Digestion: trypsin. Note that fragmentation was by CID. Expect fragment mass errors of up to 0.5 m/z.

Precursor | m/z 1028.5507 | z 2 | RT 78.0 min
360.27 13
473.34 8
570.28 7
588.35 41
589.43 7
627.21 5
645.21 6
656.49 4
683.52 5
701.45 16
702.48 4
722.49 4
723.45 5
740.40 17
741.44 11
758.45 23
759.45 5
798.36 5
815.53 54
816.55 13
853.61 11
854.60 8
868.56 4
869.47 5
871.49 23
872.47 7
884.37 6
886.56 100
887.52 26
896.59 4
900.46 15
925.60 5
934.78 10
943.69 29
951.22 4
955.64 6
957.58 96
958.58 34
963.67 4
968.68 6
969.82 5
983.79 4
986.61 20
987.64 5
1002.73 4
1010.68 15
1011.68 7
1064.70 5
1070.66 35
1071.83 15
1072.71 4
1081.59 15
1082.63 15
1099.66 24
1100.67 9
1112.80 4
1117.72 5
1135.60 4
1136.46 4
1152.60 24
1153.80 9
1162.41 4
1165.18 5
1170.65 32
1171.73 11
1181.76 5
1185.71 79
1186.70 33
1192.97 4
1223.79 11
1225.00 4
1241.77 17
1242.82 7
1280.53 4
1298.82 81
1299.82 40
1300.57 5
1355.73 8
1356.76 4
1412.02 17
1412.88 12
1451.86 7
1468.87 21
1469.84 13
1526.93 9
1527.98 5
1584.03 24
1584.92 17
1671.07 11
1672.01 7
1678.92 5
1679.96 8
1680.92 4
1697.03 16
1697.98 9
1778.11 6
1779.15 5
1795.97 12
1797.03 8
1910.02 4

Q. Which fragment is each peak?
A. y3 (360.27); y5 (588.35); y5 13C (589.43); y6-H2O (683.52); y6 (701.45); y6 13C (702.48); b8-H2O (740.40); b8 (758.45); b8 13C (759.45); y7 (815.53); y7 13C (816.55); b9-H2O (853.61); y8-H2O (868.56); y8-NH3 (869.47); b9 (871.49); b9 13C (872.47); y8 (886.56); y8 13C (887.52); y18-H2O++ (934.78); y18++ (943.69); y9 (957.58); y9 13C (958.58); b10-H2O (968.68); b10-H2O 13C (969.82); b10 (986.61); b10 13C (987.64); y10 (1070.66); y10 13C (1071.83); b11-H2O (1081.59); b11-NH3 (1082.63); b11 (1099.66); b11 13C (1100.67); b12-H2O (1152.60); b12 (1170.65); b12 13C (1171.73); y11 (1185.71); y11 13C (1186.70); b13-H2O (1223.79); b13 (1241.77); b13 13C (1242.82); y12 (1298.82); y12 13C (1299.82); b14 (1355.73); b14 13C (1356.76); y13 (1412.02); y13 13C (1412.88); b15-NH3 (1451.86); b15 (1468.87); b15 13C (1469.84); y14 (1526.93); y14 13C (1527.98); y15 (1584.03); y15 13C (1584.92); y16 (1671.07); y16 13C (1672.01); b17-H2O (1678.92); b17-NH3 (1679.96); b17-NH3 13C (1680.92); b17 (1697.03); b17 13C (1697.98); b18-H2O (1778.11); b18 (1795.97); b18 13C (1797.03); b19 (1910.02)

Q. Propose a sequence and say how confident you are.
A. GISQSGDILDLAANIDIVNK
Confidence in the match: very strong, 99%

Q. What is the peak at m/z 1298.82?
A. m/z 1298.82 is due to y12, that is, the last 12 residues (LDLAANIDIVNK), charge 1+.

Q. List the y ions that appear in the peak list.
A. y3, y5, y6, y7, y8, y9, y10, y11, y12, y13, y14, y15, y16 and y18.

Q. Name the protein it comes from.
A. Protein RecA (recA, A0A1M5SQZ9, Butyrivibrio fibrisolvens), residues 268 to 287.